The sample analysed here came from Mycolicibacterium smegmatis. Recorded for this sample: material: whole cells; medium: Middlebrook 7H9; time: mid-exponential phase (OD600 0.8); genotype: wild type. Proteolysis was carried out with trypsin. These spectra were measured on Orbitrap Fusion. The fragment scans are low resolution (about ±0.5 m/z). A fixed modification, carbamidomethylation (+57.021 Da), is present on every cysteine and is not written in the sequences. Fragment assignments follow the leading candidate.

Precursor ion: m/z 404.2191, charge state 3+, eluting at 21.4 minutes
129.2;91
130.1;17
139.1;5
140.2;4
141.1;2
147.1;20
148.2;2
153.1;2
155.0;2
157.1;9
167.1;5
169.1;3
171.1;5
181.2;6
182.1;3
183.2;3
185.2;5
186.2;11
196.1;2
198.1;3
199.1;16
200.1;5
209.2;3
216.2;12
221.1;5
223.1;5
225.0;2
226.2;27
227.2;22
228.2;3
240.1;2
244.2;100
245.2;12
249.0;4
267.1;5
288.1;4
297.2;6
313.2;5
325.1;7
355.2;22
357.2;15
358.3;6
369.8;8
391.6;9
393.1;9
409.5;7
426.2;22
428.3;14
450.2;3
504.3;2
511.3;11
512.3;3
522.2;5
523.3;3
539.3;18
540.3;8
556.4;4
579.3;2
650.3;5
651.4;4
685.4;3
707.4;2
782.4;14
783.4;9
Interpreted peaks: 147.1 [y1]; 244.2 [y2]; 357.2 [y3]; 428.3 [y4]; 556.4 [y5]; 685.4 [y6]; 782.4 [y7]; 391.6 [y7^2]; 129.2 [y1-18]; 539.3 [y5-17]; 216.2 [a2]; 226.2 [y2-18 or b2-18]; 540.3 [y5-17 M+1]
Candidates: {"NEGKPEQALPK": "99%"}
PTMs: none
Elemental formula: C52H87N15O18
Precursor error: +0.1 ppm
Share of listed intensity explained: 51%
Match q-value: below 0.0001
Protein's organism: Mycolicibacterium smegmatis
Precursor neutral mass: 1209.635 Da
Order not shown by the fragments: N1-K4